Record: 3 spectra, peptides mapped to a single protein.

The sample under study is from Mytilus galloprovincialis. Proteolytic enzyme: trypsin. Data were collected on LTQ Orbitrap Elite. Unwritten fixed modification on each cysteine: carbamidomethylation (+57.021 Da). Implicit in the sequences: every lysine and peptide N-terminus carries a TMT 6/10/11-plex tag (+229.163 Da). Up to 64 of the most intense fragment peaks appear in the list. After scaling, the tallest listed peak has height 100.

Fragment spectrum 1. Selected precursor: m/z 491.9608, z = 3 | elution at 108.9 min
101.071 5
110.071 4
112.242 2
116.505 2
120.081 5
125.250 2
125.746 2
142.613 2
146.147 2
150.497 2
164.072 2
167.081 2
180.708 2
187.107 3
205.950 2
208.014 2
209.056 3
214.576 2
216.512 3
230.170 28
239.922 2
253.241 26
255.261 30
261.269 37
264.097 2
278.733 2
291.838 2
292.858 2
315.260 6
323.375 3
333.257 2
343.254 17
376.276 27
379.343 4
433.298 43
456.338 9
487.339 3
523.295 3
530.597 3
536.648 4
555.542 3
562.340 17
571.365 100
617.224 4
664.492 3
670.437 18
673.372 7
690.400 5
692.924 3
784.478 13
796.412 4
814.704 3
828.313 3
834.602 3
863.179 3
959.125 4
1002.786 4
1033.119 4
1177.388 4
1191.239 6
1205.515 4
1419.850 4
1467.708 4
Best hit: ILDVNQEGK
Est. probability: 99%
Ion assignments:
* 376.276 = y1
* 433.298 = y2
* 562.340 = y3
* 690.400 = y4
* 343.254 = b1
* 456.338 = b2
* 571.365 = b3
* 670.437 = b4
* 784.478 = b5
* 673.372 = y4-NH3
* 315.260 = a1
* 101.071 = imm Q
* 230.170 = whole tag

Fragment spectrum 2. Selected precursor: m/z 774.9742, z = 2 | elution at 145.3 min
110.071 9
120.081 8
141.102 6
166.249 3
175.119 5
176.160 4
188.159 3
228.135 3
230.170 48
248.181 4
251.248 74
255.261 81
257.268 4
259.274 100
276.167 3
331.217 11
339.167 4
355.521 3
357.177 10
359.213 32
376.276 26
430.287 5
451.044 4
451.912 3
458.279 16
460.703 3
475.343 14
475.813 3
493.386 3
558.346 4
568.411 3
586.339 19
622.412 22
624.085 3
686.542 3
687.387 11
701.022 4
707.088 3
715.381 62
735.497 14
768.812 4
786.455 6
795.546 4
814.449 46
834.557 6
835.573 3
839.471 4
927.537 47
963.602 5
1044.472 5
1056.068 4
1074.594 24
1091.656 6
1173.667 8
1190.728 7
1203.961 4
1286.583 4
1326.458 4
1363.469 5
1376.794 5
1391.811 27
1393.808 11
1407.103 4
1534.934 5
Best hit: EVQEVLFVK
Est. probability: 99%
Ion assignments:
* 376.276 = y1
* 475.343 = y2
* 622.412 = y3
* 735.497 = y4
* 834.557 = y5
* 963.602 = y6
* 1091.656 = y7
* 1190.728 = y8
* 359.213 = b1
* 458.279 = b2
* 586.339 = b3
* 715.381 = b4
* 814.449 = b5
* 927.537 = b6
* 1074.594 = b7
* 1173.667 = b8
* 331.217 = a1
* 430.287 = a2
* 558.346 = a3
* 687.387 = a4
* 786.455 = a5
* 228.135 = VQ internal
* 339.167 = VQE-H2O internal
* 357.177 = VQE internal
* 120.081 = imm F
* 230.170 = whole tag

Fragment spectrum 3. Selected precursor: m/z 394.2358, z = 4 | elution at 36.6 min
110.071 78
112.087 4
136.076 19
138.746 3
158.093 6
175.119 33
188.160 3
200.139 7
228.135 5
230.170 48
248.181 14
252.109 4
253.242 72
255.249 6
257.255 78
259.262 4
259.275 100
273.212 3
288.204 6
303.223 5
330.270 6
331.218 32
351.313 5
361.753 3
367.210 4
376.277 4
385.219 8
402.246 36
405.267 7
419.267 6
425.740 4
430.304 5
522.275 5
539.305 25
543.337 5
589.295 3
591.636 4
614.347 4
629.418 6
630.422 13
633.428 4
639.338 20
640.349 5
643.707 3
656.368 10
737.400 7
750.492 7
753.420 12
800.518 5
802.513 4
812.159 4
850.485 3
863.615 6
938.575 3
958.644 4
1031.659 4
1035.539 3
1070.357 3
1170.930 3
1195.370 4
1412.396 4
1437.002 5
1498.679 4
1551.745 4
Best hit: KYSPTHNIR
Est. probability: 99%
Ion assignments:
* 175.119 = y1
* 288.204 = y2
* 402.246 = y3
* 539.305 = y4
* 640.349 = y5
* 737.400 = y6
* 750.492 = b2
* 419.267 = b3++
* 158.093 = y1-NH3
* 385.219 = y3-NH3
* 522.275 = y4-NH3
* 110.071 = imm H
* 112.087 = imm R-NH3
* 136.076 = imm Y
* 230.170 = whole tag

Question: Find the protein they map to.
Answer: LTD domain-containing protein (MGAL_10B025541, A0A8B6BUK4).

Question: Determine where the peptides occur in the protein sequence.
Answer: EVQEVLFVK (556-564), ILDVNQEGK (804-812), KYSPTHNIR (1040-1048).

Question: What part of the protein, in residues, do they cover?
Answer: Of 1108 residues, they cover 27 (2%).